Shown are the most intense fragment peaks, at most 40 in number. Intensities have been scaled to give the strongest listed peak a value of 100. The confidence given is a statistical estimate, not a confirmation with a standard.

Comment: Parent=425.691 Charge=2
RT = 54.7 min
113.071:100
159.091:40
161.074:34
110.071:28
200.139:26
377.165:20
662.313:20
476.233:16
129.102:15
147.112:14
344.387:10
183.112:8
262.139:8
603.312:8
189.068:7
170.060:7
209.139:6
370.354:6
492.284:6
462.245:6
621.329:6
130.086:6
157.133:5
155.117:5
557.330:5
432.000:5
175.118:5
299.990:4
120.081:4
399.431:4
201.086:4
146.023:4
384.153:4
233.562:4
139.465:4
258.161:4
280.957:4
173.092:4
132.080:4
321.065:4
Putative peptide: GMWVDDK
Probability: 99%
Modified residues: none; Explained intensity: 38%; From protein: CDP-diacylglycerol--serine O-phosphatidyltransferase PssA (pssA, P23830); Position in protein: 360-366; Precursor neutral mass: 849.367 Da; Order not fixed by the main ion series: G1-M2
Matched peaks: imm. W (159.091), a2+ (161.074), y3+ (377.165), y5+ (662.313), y4+ (476.233), y1-H2O+ (129.102), y1+ (147.112), y2+ (262.139), b2+ (189.068), y1-NH3+ (130.086)

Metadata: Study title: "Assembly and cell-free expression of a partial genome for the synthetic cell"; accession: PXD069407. Experimental condition: material: cell-free expression reaction (PURE system); time: 16 h at 37 °C; extract: tryptic digest. The digesting enzyme was trypsin. Tandem mass spectra were obtained on Q Exactive.